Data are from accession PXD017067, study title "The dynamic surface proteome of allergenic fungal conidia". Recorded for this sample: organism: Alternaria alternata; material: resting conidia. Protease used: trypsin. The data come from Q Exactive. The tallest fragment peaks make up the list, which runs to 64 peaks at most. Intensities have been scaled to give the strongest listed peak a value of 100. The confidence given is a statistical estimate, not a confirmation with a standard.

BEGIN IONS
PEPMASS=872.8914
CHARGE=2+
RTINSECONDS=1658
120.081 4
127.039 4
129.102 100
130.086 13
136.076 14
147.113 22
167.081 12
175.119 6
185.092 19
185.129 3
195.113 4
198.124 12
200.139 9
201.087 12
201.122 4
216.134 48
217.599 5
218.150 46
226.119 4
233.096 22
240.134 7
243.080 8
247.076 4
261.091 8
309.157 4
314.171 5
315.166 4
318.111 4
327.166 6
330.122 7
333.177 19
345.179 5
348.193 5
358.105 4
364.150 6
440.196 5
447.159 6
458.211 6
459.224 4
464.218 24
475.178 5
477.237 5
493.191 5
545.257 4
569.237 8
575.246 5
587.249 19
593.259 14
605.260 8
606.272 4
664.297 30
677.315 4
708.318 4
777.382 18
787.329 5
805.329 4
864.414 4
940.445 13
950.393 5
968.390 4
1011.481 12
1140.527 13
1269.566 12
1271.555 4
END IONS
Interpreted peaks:
y1 +K 147.113
y2 +A 218.150
y3 +D 333.177
y4 +M 464.218
y5 +E 593.259
y6 +A 664.297
y7 +I 777.382
y8 +Y 940.445
y9 +A 1011.481
y10 +E 1140.527
y11 +E 1269.566
b2 +EM 261.091
b5 +SKE 605.260
y1-H2O 129.102
y1-NH3 130.086
y2-H2O 200.139
y2-NH3 201.122
y3-H2O 315.166
y5-H2O 575.246
b2-H2O 243.080
b4-H2O 458.211
b5-H2O 587.249
b7-H2O 787.329
b8-H2O 950.393
a2 233.096
internal IA 185.129
internal SK-H2O 198.124
internal EA 201.087
internal SK 216.134
internal MD 247.076
internal IAE 314.171
internal MDA 318.111
internal SKE-H2O 327.166
internal SKE 345.179
internal AYI 348.193
internal EAY 364.150
internal EAYI 477.237
internal EEAY 493.191
immonium Y 136.076
Putative peptide: EMSKEEAYIAEMDAK - 99%
Precursor mass error: -0.7 ppm | Bond coverage: 12 of 14